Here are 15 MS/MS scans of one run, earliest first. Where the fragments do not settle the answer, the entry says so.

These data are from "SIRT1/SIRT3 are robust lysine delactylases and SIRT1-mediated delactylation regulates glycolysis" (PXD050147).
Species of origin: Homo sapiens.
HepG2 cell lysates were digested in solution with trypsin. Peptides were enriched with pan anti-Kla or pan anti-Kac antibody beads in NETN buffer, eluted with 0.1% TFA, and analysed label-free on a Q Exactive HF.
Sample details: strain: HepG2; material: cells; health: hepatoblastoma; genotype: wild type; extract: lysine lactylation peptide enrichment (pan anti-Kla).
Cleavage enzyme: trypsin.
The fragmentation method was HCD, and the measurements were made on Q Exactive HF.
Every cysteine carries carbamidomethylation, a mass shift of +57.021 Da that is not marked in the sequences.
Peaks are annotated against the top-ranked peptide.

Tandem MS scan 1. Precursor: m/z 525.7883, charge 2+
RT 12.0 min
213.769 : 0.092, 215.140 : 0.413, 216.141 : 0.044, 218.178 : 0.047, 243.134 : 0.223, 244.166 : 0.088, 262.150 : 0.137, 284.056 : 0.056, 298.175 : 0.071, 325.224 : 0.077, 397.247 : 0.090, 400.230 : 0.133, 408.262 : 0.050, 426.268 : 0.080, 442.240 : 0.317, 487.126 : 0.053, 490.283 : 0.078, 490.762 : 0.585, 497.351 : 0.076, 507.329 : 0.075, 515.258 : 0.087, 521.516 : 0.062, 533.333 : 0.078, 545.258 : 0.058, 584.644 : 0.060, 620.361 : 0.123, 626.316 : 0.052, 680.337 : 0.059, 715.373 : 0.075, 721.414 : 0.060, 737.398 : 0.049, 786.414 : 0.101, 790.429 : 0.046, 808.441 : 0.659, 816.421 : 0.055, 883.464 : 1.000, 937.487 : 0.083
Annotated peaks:
533.333  y4
620.361  y5
721.414  y6
808.441  y7
937.487  y8
243.134  b2
790.429  y7-H2O
215.140  a2
Peptide: LESTSSK[+72.0211]VK (85%)

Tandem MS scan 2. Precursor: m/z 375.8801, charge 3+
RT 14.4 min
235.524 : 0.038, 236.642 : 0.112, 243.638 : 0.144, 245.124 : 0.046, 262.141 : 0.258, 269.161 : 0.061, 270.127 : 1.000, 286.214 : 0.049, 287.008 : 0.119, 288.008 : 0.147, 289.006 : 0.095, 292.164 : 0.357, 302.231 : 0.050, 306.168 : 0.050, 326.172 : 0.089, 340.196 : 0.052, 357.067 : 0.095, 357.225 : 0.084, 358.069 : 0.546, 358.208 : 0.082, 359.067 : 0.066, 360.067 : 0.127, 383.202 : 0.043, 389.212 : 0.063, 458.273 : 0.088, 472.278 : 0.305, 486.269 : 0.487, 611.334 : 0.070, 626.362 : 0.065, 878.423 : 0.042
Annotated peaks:
262.141  y2
472.278  y4
236.642  y4 2+
357.225  b2
486.269  b3
243.638  b3 2+
292.164  b4 2+
340.196  b2-NH3
458.273  a3
326.172  internal PLD
383.202  internal REP
Peptide: K[+72.0211]REPAPLDK (90%)

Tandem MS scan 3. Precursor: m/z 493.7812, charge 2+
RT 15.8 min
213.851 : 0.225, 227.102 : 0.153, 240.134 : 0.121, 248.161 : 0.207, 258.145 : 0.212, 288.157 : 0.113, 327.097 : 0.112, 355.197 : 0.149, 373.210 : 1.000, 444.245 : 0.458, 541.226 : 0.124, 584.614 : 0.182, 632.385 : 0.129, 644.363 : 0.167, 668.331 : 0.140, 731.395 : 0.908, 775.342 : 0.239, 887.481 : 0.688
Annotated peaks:
373.210  y3
444.245  y4
644.363  y5
731.395  y6
887.481  y8
258.145  y2-H2O
355.197  y3-H2O
227.102  internal PE
288.157  internal SK[+72.0211]
Peptide: VGVSK[+72.0211]APEK (75%)

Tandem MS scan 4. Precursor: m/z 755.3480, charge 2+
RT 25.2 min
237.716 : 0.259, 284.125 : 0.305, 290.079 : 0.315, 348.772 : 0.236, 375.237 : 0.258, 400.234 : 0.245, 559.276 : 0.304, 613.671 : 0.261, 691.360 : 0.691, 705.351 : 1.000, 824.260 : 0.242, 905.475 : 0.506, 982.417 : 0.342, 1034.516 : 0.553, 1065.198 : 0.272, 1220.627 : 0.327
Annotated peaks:
375.237  y3
705.351  y7
905.475  y8
1034.516  y9
1220.627  y11
290.079  b2
Peptide: ECSVEK[+72.0211]GTGDSLR (40%)

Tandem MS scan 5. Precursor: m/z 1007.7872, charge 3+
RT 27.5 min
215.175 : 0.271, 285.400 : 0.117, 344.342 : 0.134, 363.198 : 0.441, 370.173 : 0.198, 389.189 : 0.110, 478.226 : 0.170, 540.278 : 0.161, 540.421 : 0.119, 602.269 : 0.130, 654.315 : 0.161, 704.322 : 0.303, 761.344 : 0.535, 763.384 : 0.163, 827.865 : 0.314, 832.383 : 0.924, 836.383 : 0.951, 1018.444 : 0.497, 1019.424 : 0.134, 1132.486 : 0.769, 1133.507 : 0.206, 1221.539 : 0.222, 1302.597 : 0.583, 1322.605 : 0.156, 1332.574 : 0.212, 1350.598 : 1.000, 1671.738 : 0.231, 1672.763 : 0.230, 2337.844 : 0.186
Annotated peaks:
363.198  y3
478.226  y4
704.322  y6
761.344  y7
832.383  y8
1018.444  y10
1132.486  y11
1302.597  y13
1671.738  y17
836.383  y17 2+
389.189  b4
763.384  b7
1221.539  b13
1350.598  b14
827.865  y17-NH3 2+
602.269  b13-H2O 2+
1332.574  b14-H2O
1322.605  a14
370.173  internal PGSQ
540.278  internal PGSQGL
Peptide: GPPHSK[+72.0211]SGGGTGEEPGSQGLNGEAGPEDSTR (40%)

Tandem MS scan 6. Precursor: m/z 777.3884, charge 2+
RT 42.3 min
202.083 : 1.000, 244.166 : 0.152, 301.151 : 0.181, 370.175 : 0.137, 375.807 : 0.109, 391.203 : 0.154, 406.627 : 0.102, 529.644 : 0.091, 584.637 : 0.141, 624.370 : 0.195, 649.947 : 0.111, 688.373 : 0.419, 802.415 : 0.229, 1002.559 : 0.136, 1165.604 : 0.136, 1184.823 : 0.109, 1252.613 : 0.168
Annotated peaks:
244.166  y2
391.203  y3
688.373  y6
802.415  y7
1165.604  y9
202.083  b2
301.151  b3
624.370  y6-CH4SO
370.175  b4-H2O
Peptide: SNVSYK[+72.0211]NPSLM[+15.9949]PK as its M+1 isotope (90%)

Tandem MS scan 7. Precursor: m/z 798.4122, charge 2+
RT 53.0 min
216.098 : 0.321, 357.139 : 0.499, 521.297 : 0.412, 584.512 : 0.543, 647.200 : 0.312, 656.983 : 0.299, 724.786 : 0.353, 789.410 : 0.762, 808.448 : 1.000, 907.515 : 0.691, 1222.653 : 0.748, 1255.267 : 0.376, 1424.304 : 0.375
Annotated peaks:
521.297  y5
808.448  y7
907.515  y8
1222.653  y11
216.098  b2
357.139  b4-NH3
789.410  prec-H2O 2+
Peptide: QSSASDLVSK[+72.0211]SSSLK (40%)

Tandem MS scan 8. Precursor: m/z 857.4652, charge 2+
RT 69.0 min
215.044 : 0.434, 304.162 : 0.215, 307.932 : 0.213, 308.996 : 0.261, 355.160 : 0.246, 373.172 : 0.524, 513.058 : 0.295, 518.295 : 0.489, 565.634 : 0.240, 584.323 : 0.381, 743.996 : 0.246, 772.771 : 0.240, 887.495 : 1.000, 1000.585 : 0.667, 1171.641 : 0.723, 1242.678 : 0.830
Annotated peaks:
304.162  y2
518.295  y4
887.495  y9
1000.585  y10
1171.641  y12
1242.678  y13
373.172  internal N[+0.9840]GK[+72.0211]
Peptide: VN[+0.9840]GK[+72.0211]AGNLGGGVVTIER (40%)

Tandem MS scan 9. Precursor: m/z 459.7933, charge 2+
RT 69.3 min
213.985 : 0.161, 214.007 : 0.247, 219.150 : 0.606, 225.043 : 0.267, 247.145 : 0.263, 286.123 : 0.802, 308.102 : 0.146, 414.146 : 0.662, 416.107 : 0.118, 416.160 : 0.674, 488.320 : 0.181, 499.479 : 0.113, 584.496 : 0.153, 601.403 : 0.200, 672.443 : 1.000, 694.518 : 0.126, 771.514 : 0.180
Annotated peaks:
488.320  y3
601.403  y4
672.443  y5
771.514  y6
247.145  b2
219.150  a2
Peptide: FVALLK[+72.0211]R (90%)

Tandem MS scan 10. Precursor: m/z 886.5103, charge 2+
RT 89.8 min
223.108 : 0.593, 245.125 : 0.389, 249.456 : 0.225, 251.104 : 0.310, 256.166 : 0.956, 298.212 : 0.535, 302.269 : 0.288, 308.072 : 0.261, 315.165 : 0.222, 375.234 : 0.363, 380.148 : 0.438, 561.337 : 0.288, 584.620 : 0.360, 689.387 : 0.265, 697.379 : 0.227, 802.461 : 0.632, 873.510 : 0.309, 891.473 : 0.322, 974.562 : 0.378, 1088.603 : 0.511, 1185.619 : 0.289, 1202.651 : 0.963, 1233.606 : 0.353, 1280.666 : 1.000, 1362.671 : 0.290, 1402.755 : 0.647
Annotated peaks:
375.234  y3
561.337  y5
689.387  y6
873.510  y8
974.562  y9
1088.603  y10
1202.651  y11
1402.755  y12
256.166  b3
1185.619  y11-NH3
1280.666  b12-NH3
298.212  internal ALL
315.165  internal K[+72.0211]N
Peptide: AALLK[+72.0211]NNTALQSVSLR as its M+1 isotope (90%)

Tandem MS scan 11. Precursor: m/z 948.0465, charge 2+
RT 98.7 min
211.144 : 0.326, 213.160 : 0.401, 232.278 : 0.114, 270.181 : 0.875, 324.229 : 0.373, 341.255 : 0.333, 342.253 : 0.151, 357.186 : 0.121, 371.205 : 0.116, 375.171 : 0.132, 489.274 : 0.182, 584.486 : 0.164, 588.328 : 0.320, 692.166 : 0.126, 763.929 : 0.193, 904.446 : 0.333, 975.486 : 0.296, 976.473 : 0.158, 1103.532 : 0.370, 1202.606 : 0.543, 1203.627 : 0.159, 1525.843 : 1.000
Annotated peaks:
489.274  y3
904.446  y7
975.486  y8
1103.532  y9
1202.606  y10
1525.843  y13
213.160  b2
270.181  b3
211.144  internal PI
324.229  internal PII
Peptide: VLGVPIIVQASQAEK[+72.0211]NR as its M+1 isotope (90%)

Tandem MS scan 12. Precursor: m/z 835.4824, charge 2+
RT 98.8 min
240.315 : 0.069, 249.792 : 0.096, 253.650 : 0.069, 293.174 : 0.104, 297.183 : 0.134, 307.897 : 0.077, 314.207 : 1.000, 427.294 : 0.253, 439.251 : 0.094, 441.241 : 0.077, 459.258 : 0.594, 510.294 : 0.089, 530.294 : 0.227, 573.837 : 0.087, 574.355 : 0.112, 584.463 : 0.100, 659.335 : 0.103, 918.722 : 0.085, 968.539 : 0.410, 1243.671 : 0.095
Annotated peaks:
459.258  y5
530.294  y6
659.335  y7
968.539  y10
1243.671  y12
314.207  b2
427.294  b3
574.355  b4
441.241  y5-H2O
297.183  b2-NH3
510.294  internal PVIEA
Peptide: LK[+72.0211]IFQPVIEAPGASK (90%)

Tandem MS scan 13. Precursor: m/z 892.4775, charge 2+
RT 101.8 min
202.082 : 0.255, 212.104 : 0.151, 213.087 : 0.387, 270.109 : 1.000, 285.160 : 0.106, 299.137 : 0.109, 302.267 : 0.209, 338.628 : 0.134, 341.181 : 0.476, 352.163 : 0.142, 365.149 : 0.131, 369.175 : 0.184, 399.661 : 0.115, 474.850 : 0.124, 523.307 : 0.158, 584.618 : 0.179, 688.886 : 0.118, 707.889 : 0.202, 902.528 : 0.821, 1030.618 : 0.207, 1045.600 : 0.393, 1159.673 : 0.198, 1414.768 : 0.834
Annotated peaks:
1045.600  y8
523.307  y8 2+
1414.768  y12
707.889  y12 2+
213.087  b2
270.109  b3
369.175  b4
341.181  a4
202.082  internal NS
212.104  internal PN
299.137  internal PNS
Peptide: DPGVPNSAPFK[+72.0211]EALLR as its M+1 isotope (40%)

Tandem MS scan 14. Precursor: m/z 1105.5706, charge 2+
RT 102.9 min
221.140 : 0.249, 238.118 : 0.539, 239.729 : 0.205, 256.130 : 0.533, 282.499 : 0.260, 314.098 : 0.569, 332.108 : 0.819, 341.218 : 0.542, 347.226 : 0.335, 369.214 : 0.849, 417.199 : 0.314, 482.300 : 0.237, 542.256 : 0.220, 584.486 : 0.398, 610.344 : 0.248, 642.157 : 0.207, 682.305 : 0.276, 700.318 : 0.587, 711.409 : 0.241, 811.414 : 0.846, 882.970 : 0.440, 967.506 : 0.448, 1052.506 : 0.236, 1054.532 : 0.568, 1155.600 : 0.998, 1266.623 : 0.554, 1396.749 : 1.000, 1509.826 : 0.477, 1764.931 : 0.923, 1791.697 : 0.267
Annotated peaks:
347.226  y2
811.414  y6
967.506  y8
1396.749  y12
1509.826  y13
1764.931  y16
882.970  y16 2+
332.108  b3
542.256  b5
700.318  b7
1054.532  b10
1155.600  b11
1266.623  y11-NH3
314.098  b3-H2O
682.305  b7-H2O
238.118  internal PSA-H2O
256.130  internal PSA
369.214  internal LPSA
Peptide: ESDLPSAILQTSGVSEFTK[+72.0211]K as its M+1 isotope (60%); else ESDLPSAILQTSGVSEFTKK[+72.0211] as its M+1 isotope (10%)
The doubt is over which residue is modified.

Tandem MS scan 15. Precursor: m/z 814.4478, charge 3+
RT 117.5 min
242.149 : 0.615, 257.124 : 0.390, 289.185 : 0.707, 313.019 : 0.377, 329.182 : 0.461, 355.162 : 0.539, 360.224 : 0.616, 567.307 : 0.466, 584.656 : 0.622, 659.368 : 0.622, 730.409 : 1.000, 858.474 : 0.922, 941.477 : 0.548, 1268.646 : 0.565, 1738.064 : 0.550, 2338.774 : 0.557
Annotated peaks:
289.185  y3
360.224  y4
659.368  y7
730.409  y8
858.474  y9
941.477  b9
1268.646  b12
242.149  internal QL
257.124  internal QAG
329.182  internal K[+72.0211]Q
355.162  internal PEQ
Peptide: LPTFGAPEQLVDLK[+72.0211]QAGLEAAAK as its M+2 isotope (40%)